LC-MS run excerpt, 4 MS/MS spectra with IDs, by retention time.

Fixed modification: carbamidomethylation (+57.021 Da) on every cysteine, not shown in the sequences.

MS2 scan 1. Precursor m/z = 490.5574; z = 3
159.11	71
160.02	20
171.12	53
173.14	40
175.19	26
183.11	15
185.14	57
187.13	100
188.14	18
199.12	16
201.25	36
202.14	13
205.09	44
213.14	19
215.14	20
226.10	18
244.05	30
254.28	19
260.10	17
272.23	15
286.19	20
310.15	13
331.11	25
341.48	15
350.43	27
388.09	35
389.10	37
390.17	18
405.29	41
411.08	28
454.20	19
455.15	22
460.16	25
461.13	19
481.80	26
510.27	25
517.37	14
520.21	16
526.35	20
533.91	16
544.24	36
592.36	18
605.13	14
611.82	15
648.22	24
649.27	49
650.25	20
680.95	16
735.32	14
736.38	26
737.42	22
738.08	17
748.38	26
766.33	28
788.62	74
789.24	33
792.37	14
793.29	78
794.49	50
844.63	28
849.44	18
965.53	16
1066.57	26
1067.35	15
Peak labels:
y1 175.19
b2 205.09
y2-H2O 286.19
b6(2+) 341.48
b4 389.10
y7(2+) 460.16
b11(2+) 648.22
y6 789.24
Match: GM[Oxidation]ALYEEEQVER
Posterior probability: 99%
Mods: oxidation on M2 | Monoisotopic mass: 1468.6504 Da | Protein match: Rabphilin-3A (RPH3A, Q9Y2J0) | Location: 533-544

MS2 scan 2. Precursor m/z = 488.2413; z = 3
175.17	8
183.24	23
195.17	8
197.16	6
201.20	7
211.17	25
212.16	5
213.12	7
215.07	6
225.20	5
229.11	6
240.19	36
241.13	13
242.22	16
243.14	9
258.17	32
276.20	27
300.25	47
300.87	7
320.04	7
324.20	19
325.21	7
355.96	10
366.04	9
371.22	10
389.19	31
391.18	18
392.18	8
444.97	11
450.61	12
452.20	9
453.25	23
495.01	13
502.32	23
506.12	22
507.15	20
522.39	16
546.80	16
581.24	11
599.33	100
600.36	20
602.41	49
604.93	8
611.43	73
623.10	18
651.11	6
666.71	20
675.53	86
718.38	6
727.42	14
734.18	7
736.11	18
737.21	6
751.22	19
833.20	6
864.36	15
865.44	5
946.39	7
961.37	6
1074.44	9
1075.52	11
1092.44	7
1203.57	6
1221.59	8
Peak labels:
y3(2+) 195.17
b2-NH3 225.20
b2 242.22
b5(2+) 300.25
y3-H2O 371.22
y3 389.19
b4-H2O 452.20
b4-NH3 453.25
y4-H2O 502.32
b5-H2O 581.24
b5 599.33
b5 iso1 600.36
b10(2+) 602.41
y10(2+) 611.43
y11(2+) 675.53
y7 864.36
y7 iso1 865.44
b9 1074.44
b10 1203.57
y10 1221.59
Match: IQDLETENMELK
Posterior probability: 90%
Mods: none | Monoisotopic mass: 1461.7021 Da | Protein match: PTB domain-containing engulfment adapter protein 1 (GULP1, Q9UBP9) | Location: 173-184

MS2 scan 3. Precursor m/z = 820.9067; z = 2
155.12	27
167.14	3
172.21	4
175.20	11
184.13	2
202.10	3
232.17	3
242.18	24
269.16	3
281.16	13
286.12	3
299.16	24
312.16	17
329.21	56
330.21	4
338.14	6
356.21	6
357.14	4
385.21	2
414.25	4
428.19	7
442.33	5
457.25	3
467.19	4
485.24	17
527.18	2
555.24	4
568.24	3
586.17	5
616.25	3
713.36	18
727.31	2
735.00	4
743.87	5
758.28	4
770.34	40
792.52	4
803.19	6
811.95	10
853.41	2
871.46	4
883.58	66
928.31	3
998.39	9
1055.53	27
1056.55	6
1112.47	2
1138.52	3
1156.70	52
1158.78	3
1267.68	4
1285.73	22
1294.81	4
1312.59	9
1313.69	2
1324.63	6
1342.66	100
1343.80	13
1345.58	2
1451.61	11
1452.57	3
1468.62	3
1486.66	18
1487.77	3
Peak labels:
y1 175.20
y2 232.17
b3-H2O 281.16
b3 299.16
y3-NH3 312.16
y3 329.21
b4-H2O 338.14
b4 356.21
y4 428.19
y9(2+) 442.33
a5 457.25
b5-H2O 467.19
b5 or y5 485.24
b6-H2O 568.24
b6 586.17
y6 616.25
y7 713.36
b8 758.28
y8 770.34
y16(2+) 792.52
parent-H2O(2+) 811.95
b9-H2O 853.41
b9 871.46
y9 883.58
b10 928.31
y10 998.39
y11 1055.53
y11 iso1 1056.55
y12 1156.70
y13-H2O 1267.68
y13 1285.73
b14 1312.59
b14 iso1 1313.69
y14-H2O 1324.63
y14 1342.66
y14 iso1 1343.80
Match: GP[Oxidation]KGETGDLGPMGVPGR
Posterior probability: 99%
Mods: oxidation on P2 | Monoisotopic mass: 1639.7988 Da | Protein match: Collagen alpha-3(VI) chain (COL6A3, P12111) | Location: 2168-2184

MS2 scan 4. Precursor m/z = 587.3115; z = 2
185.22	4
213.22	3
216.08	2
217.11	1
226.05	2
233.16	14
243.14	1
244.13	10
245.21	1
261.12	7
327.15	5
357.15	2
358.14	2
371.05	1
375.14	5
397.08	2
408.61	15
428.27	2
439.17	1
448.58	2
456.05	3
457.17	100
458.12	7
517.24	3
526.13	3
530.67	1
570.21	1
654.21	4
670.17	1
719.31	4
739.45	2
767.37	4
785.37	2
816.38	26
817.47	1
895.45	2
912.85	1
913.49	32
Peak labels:
a2 233.16
y2-H2O 244.13
b2 261.12
b3 358.14
y6(2+) 408.61
y7(2+) 457.17
b6-NH3 739.45
y6 816.38
y6 iso1 817.47
y7 913.49
Match: [Acetyl]-M[Oxidation]APERLRSR
Posterior probability: 90%
Mods: acetylation on the N-terminus and oxidation on M1 | Monoisotopic mass: 1172.6084 Da | Protein match: DNA polymerase epsilon subunit 2 (POLE2, P56282) | Location: 1-9

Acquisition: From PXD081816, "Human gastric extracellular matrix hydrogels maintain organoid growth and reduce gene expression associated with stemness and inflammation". This one is from Homo sapiens. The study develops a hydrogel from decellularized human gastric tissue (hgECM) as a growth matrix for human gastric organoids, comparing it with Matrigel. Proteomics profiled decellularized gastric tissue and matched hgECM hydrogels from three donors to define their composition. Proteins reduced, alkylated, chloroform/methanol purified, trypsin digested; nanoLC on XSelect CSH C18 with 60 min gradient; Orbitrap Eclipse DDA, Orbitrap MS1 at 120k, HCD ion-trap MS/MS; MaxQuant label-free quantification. Conditions of this sample: clinical group: normal; extract: chloroform/methanol precipitated protein, tryptic digest. The proteins were cleaved with trypsin. Instrument = Orbitrap Eclipse. Fragments were measured at unit resolution, so match them within 0.5 m/z.